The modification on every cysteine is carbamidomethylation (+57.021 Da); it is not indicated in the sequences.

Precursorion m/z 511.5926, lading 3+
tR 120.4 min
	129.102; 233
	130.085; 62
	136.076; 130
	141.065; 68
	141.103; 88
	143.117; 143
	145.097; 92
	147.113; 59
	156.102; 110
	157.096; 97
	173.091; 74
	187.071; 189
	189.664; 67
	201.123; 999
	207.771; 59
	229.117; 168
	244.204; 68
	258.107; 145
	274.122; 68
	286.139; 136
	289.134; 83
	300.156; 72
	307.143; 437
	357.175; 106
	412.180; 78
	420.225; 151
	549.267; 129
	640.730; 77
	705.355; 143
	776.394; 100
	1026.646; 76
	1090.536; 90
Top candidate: DIADAVTAAGVEICK
P(correct): 99%
Modifications: only the fixed ones | Elemental formula: C64H109N17O24S | Calculated mass: 1531.7552 Da | Matched intensity: 77% | Backbone bonds with an ion: 8 of 14 | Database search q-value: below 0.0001 | Species: Proteus mirabilis | Residues whose order the peaks leave open: D1-I2, D4-A8, G10-V11
Assigned peaks:
	129.102; 233 y1-18
	130.085; 62 y1-17
	136.076; 130 ?
	141.065; 68 ?
	141.103; 88 ?
	143.117; 143 ?
	145.097; 92 int(TA-28)
	147.113; 59 y1
	156.102; 110 ?
	157.096; 97 int(GV)
	173.091; 74 int(TA)
	187.071; 189 int(AD)
	189.664; 67 ?
	201.123; 999 a2
	207.771; 59 ?
	229.117; 168 b2
	244.204; 68 ?
	258.107; 145 int(ADA)
	274.122; 68 int(IC)
	286.139; 136 int(DAV)
	289.134; 83 y2-18
	300.156; 72 b3
	307.143; 437 y2
	357.175; 106 int(ADAV)
	412.180; 78 ?
	420.225; 151 y3
	549.267; 129 y4
	640.730; 77 ?
	705.355; 143 y6
	776.394; 100 y7
	1026.646; 76 ?
	1090.536; 90 ?

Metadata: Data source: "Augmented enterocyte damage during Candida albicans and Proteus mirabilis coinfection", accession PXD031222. Species listed for the study: Candida albicans and Proteus mirabilis HI4320. Sample conditions: strain: HI4320; medium: KBM cell culture medium; treatment: none (unconditioned medium); time: 5 h. Protease for the digest: trypsin. Run on Q Exactive HF.